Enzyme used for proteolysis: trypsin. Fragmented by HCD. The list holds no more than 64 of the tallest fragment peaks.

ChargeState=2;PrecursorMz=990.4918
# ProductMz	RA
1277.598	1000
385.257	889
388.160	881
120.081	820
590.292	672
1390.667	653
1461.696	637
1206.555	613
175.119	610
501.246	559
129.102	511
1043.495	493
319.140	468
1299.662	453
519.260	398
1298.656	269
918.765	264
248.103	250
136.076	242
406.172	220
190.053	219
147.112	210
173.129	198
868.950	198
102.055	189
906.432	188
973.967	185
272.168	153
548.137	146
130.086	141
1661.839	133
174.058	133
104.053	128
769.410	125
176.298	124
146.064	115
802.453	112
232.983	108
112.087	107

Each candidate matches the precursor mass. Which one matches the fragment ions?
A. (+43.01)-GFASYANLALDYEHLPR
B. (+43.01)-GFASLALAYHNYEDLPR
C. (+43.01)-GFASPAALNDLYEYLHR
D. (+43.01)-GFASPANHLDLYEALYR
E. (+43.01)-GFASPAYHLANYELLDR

B, i.e. (+43.01)-GFASLALAYHNYEDLPR.

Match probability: 90%
Peak assignments: 102.055: imm E | 112.087: imm R-NH3 | 120.081: imm F | 136.076: imm Y | 175.119: y1 | 248.103: b2 | 272.168: y2 | 319.140: b3 | 385.257: y3 | 388.160: b4-H2O | 406.172: b4 | 501.246: b5-H2O | 519.260: b5 | 590.292: b6 | 906.432: y7 | 1043.495: y8 | 1206.555: y9 | 1277.598: y10 | 1390.667: y11 | 1461.696: y12 | 1661.839: y14